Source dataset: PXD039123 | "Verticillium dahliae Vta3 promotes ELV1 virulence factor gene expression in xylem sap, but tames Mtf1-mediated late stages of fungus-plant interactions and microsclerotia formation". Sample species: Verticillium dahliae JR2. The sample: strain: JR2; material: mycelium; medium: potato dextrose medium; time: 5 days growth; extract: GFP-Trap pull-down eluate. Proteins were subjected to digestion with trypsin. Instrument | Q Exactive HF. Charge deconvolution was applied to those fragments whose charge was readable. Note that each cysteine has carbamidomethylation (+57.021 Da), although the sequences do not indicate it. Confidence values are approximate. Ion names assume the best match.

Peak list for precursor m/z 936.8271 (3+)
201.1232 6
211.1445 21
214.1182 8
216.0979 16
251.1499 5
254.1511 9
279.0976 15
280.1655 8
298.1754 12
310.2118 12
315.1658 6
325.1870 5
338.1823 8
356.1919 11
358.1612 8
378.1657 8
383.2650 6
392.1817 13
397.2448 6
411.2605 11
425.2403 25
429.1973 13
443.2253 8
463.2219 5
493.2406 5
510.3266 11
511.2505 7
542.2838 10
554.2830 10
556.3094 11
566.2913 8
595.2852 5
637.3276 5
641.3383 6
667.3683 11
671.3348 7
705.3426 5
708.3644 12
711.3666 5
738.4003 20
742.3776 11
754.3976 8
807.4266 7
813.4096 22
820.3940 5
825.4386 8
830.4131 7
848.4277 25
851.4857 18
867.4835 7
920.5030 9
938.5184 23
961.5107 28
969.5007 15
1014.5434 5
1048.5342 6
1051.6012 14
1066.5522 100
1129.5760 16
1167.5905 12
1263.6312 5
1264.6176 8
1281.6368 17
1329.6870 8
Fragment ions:
356.1919 → y3 +HIS
443.2253 → y4 +S
556.3094 → y5 +L
671.3348 → y6 +D
742.3776 → y7 +A
813.4096 → y8 +A
969.5007 → y10 +GV
1066.5522 → y11 +P
1167.5905 → y12 +T
1281.6368 → y13 +N
201.1232 → b2 +LS
298.1754 → b3 +P
411.2605 → b4 +L
510.3266 → b5 +V
754.3976 → b7 +DE
867.4835 → b8 +L
938.5184 → b9 +A
1051.6012 → b10 +L
1329.6870 → b12 +YD
338.1823 → y3-18
1048.5342 → y11-18
1263.6312 → y13-18
1264.6176 → y13-17
280.1655 → b3-18
920.5030 → b9-18
383.2650 → a4
211.1445 → int(PL)
214.1182 → int(VN)
216.0979 → int(NT)
251.1499 → int(HI)
254.1511 → int(PGV)
279.0976 → int(YD)
310.2118 → int(PLV)
315.1658 → int(VNT)
325.1870 → int(PGVA)
358.1612 → int(DEL)
378.1657 → int(YDV)
392.1817 → int(LYD)
397.2448 → int(SPLV)
425.2403 → int(PLVD)
429.1973 → int(DELA)
463.2219 → int(ALYD)
511.2505 → int(PGVAAD)
554.2830 → int(PLVDE)
667.3683 → int(PLVDEL)
Peptide call: LSPLVDELALYDVVNTPGVAADLSHIS
ID confidence: 99%
PTMs: none | Chemical formula: C126H202N30O42 | Calculated monoisotopic mass: 2807.4593 Da | Explained intensity: 74%